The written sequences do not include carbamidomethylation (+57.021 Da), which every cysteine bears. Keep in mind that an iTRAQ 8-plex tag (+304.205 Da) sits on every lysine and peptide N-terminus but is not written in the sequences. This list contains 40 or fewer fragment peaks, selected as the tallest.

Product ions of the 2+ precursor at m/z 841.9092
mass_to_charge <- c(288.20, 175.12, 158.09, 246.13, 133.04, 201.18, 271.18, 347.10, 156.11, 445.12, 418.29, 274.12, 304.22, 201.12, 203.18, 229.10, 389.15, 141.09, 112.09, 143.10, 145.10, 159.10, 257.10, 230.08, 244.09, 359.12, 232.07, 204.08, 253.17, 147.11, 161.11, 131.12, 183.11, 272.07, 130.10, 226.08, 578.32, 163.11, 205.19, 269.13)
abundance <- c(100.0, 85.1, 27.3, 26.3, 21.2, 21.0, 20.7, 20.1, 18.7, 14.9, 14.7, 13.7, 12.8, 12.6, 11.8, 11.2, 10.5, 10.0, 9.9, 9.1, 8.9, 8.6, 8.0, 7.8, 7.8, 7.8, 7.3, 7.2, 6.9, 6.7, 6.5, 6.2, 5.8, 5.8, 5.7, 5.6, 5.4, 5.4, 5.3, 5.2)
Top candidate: LCLDNECADLR
ID confidence: 90%
Close rivals: nothing close
Mods: only the fixed ones | Elemental formula: C61[13C]7H115N20[15N]O24S2 | Precursor error: -1.9 ppm | Bonds covered: 4 of 10
Assigned peaks:
m/z 175.12: y(1) +R
m/z 288.20: y(2) +L
m/z 418.29: b(1) +L
m/z 578.32: b(2) +C
m/z 158.09: y(1)-17
m/z 271.18: y(2)-17
m/z 204.08: internal CA-28
m/z 226.08: internal NE-18
m/z 230.08: internal DN
m/z 232.07: internal CA
m/z 244.09: internal NE
m/z 246.13: internal CL-28
m/z 274.12: internal CL
m/z 347.10: internal CAD
m/z 359.12: internal DNE
m/z 389.15: internal CLD
m/z 112.09: imm. R-17
m/z 133.04: imm. C(cam)

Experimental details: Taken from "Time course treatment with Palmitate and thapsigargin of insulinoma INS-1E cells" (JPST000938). Taxon: Rattus rattus. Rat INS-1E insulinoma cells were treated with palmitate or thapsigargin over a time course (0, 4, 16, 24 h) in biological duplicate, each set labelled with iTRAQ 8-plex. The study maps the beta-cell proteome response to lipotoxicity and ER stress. Sample details: material: INS-1E insulinoma cells; strain: INS-1E. The peptides result from digestion with trypsin. Spectra from LTQ Orbitrap Velos, fragmentation method HCD.